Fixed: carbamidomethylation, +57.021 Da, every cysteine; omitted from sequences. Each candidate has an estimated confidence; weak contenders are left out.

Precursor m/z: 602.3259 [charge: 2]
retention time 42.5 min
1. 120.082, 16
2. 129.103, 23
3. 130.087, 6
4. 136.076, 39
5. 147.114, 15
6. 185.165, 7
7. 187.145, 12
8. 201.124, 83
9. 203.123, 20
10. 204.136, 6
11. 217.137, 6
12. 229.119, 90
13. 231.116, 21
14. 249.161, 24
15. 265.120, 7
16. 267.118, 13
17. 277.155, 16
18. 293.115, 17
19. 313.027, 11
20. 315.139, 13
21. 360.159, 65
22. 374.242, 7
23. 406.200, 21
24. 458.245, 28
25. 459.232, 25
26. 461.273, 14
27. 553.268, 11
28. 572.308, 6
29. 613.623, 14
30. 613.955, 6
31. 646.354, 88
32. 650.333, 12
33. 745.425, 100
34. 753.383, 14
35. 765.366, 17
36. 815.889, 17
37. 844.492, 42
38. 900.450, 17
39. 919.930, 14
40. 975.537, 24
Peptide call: N[Deamidated]IMVVGQSGLGK
Confidence: near certain, 99%
Alternative assignments: none close
Formula: C51H90N14O17S
Cleavages seen: 8 of 11
Measured neutral mass: 1202.637 Da
Interpreted peaks: 129.103 y1-H2O; 130.087 y1-NH3; 147.114 y1; 201.124 a2; 203.123 int(MV-CO); 204.136 y2; 229.119 b2; 231.116 int(MV); 360.159 b3; 374.242 y4; 459.232 b4; 461.273 y5; 572.308 y6-NH3; 646.354 y7; 745.425 y8; 844.492 y9; 975.537 y10

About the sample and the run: This sample is of Homo sapiens origin. The experiment used HCD for fragmentation.